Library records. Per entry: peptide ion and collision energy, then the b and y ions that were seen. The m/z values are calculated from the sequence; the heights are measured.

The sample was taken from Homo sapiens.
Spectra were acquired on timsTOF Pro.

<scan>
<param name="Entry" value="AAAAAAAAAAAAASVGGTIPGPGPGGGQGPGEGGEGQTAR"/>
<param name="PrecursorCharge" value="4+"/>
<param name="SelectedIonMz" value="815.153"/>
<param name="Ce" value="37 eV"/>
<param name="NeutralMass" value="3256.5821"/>
<MZ>1300.59 1243.57 1115.51 1074.51 1058.49 966.96 910.42 833.38 782.42 775.37 718.35 661.33 622.29 569.30 558.26 529.75 498.27 427.23 356.19 246.16</MZ>
<abundance>45 75 70 67 43 55 75 78 20 50 87 42 59 65 90 100 32 53 95 24</abundance>
<assignment>"y14" "y13" "y12" "y25++" "y11" "y22++" "y21++" "y19++" "b11" "y8" "y7" "y6" "y13++" "b8" "y12++" "y11++" "b7" "b6" "b5" "y2"</assignment>
</scan>

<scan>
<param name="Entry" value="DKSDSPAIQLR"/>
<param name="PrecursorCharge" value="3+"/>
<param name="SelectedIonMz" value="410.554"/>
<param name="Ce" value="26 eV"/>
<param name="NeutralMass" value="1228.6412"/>
<MZ>701.31 697.44 600.38 533.22 529.35 446.19 416.26 349.22 288.20 244.13</MZ>
<abundance>21 21 60 51 100 23 57 25 24 43</abundance>
<assignment>"b7" "y6" "y5" "b5" "y4" "b4" "y3" "y6++" "y2" "b2"</assignment>
</scan>

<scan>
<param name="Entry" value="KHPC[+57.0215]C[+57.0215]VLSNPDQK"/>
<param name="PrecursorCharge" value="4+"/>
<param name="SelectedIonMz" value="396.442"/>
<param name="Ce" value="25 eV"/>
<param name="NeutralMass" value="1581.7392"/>
<MZ>782.34 683.28 523.24 487.25 390.20 342.14 275.17 266.16</MZ>
<abundance>53 34 32 92 46 100 32 36</abundance>
<assignment>"b6" "b5" "b4" "y4" "y3" "b5++" "y2" "b2"</assignment>
</scan>

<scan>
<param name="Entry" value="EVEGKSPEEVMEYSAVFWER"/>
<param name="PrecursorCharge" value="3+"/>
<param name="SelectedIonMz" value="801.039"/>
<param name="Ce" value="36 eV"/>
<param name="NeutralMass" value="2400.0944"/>
<MZ>1665.73 1317.59 1215.56 1186.55 1136.53 1087.00 1084.52 1057.51 993.97 985.45 894.45 886.40 856.40 833.37 807.41 736.38 727.36 708.83 672.80 659.30 637.31 630.31 608.28 543.28 542.76 529.26 493.23 490.24 358.16 304.16 229.12</MZ>
<abundance>22 30 34 5 47 49 30 42 52 74 38 33 54 40 41 50 39 46 42 54 80 86 100 19 86 75 18 53 54 53 68</abundance>
<assignment>"b15" "y10" "b11" "y9" "y19++" "y18++" "b10" "y8" "y16++" "b9" "y7" "y14++" "b8" "b15++" "y6" "y5" "b7" "y11++" "b12++" "y10++" "y4" "b6" "b11++" "b5" "b10++" "y8++" "b9++" "y3" "b3" "y2" "b2"</assignment>
</scan>

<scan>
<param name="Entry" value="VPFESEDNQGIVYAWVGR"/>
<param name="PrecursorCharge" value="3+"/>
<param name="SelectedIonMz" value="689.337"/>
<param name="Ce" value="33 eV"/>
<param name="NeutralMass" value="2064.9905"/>
<MZ>1216.55 1148.62 1103.46 1046.44 963.54 918.38 850.46 804.34 751.39 689.35 689.31 588.33 560.27 517.29 473.24 331.21</MZ>
<abundance>17 14 3 9 10 5 29 18 100 26 25 40 22 36 22 11</abundance>
<assignment>"b11" "y10" "b10" "b9" "y8" "b8" "y7" "b7" "y6" "y12++" "b6" "y5" "b5" "y4" "b4" "y3"</assignment>
</scan>

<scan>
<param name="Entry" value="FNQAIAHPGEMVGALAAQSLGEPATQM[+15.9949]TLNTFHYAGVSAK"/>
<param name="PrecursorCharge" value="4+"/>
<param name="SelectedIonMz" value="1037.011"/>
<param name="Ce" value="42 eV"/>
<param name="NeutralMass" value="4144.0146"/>
<MZ>1234.10 1170.07 1126.55 1097.04 1070.01 1041.50 979.50 976.98 947.47 928.45 903.95 892.94 832.43 804.40 782.39 768.89 712.34 695.37 676.82 645.34 597.80 574.30 532.31 461.27 461.21 390.18 305.18 262.12</MZ>
<abundance>38 61 71 31 78 41 29 38 53 56 27 40 25 100 32 40 44 32 60 37 62 81 71 52 55 11 42 57</abundance>
<assignment>"y23++" "y22++" "y21++" "b22++" "y20++" "y19++" "y9" "y18++" "b19++" "y17++" "b18++" "y16++" "y8" "b16++" "b7" "b15++" "b14++" "y7" "b13++" "b6" "y11++" "b5" "y6" "y5" "b4" "b3" "y3" "b2"</assignment>
</scan>

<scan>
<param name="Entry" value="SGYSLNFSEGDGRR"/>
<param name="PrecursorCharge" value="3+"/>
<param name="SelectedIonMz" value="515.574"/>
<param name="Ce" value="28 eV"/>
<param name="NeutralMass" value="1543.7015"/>
<MZ>1037.48 923.43 776.36 769.35 729.34 700.83 689.33 622.28 619.30 575.78 560.29 519.24 508.24 462.22 395.16 388.69 388.24 345.17 308.12 252.14</MZ>
<abundance>10 8 14 4 29 56 17 14 100 46 14 38 9 19 16 10 16 16 25 5</abundance>
<assignment>"y9" "y8" "y7" "b7" "y13++" "y12++" "y6" "b6" "y11++" "y10++" "y5" "y9++" "b5" "y8++" "b4" "y7++" "y3" "y6++" "b3" "y4++"</assignment>
</scan>